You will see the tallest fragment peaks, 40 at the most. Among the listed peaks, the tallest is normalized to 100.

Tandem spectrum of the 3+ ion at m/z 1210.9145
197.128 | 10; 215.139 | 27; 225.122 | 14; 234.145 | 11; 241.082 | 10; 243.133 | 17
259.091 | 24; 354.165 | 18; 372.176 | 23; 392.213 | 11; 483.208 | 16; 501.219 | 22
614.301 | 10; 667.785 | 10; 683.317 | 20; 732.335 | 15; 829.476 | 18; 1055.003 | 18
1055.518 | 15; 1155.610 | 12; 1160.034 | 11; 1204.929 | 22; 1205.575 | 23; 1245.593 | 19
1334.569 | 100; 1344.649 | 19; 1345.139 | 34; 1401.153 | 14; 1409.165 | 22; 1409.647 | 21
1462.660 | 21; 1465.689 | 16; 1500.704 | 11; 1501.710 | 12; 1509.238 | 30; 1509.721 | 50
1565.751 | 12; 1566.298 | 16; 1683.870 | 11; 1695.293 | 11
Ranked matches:
1) ELEELSLEAQGIGADRDAATVKPTENNEEESASK 0.90
Modified residues: none | Monoisotopic mass: 3629.7180 Da | Precursor error: +1.0 ppm | Matched intensity: 60% | Cleavages seen: 12 of 33 | Measured neutral mass: 3629.722 Da
Fragment annotation: 234.145 -> y2+ +SK; 392.213 -> y4+ +SA; 1334.569 -> y12+; 667.785 -> y12++; 1462.660 -> y13+ +K; 1160.034 -> y22++; 1344.649 -> y26++; 1409.165 -> y27++ +E; 1465.689 -> y28++ +L; 1565.751 -> y30++ +LS; 243.133 -> b2+ +EL; 372.176 -> b3+ +E; 501.219 -> b4+ +E; 614.301 -> b5+ +L; 1500.704 -> y29-NH3++; 225.122 -> b2-H2O+; 354.165 -> b3-H2O+; 483.208 -> b4-H2O+; 683.317 -> b6-H2O+; 215.139 -> a2+; 241.082 -> int(EE-H2O); 259.091 -> int(EE); 1345.139 -> y26++ 13C

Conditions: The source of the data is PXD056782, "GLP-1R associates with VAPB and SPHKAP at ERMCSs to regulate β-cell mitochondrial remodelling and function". Organism of origin: Rattus norvegicus. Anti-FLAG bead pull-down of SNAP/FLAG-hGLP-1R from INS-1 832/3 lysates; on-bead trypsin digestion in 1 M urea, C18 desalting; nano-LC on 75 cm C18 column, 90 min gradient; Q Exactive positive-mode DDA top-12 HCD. Experimental condition: material: beta cell line (insulinoma cells); extract: anti-FLAG co-immunoprecipitate, on-bead tryptic digest. Peptides were generated by digestion with trypsin. Run on Q Exactive, fragmented with HCD.